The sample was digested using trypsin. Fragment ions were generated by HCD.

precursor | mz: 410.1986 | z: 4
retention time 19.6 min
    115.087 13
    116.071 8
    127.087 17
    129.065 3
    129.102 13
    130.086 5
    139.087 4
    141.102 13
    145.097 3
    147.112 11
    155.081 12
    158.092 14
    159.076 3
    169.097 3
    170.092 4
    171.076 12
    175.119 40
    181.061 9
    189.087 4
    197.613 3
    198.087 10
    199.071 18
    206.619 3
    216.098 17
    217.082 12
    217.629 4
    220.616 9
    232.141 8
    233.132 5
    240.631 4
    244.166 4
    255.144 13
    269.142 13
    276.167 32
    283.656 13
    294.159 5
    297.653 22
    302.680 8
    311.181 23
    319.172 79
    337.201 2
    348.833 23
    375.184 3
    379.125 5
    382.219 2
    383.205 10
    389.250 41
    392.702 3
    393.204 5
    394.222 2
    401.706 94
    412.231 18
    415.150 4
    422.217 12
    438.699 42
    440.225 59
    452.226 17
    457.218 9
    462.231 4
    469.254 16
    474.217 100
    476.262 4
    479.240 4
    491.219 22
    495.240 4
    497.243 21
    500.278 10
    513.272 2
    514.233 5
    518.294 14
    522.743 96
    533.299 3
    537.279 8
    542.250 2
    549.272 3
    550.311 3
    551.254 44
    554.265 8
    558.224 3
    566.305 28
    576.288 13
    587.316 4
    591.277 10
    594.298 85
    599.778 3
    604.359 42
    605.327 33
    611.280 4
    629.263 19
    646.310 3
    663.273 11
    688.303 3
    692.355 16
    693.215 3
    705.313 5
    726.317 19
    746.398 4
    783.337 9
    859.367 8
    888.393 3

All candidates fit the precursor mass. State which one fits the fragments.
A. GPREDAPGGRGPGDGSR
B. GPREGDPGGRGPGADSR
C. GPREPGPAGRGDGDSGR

Candidate C. b and y ions matched in the spectrum: 10 for A, 8 for B and 20 for C.

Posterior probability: 99%
Labelled peaks: a2 127.087; int. AG 129.065; int. PA-CO 141.102; b2 155.081; y1-NH3 158.092; int. PA 169.097; y1 175.119; b4^2 220.616; y2 232.141; b5^2 269.142; b3-NH3 294.159; b6^2 297.653; b3 311.181; y3 319.172; y11^3 348.833; int. PAGR 382.219; int. PRE 383.205; a4 412.231; b4-H2O 422.217; y9^2 438.699; b4 440.225; y10^2 474.217; y5 491.219; y15^3 495.240; y11-NH3^2 514.233; y11^2 522.743; b5 537.279; y12-H2O^2 542.250; y12^2 551.254; int. PAGRGD 554.265; a6 566.305; b6-H2O 576.288; b6 594.298; y13^2 599.778; y7 663.273; y9-NH3 859.367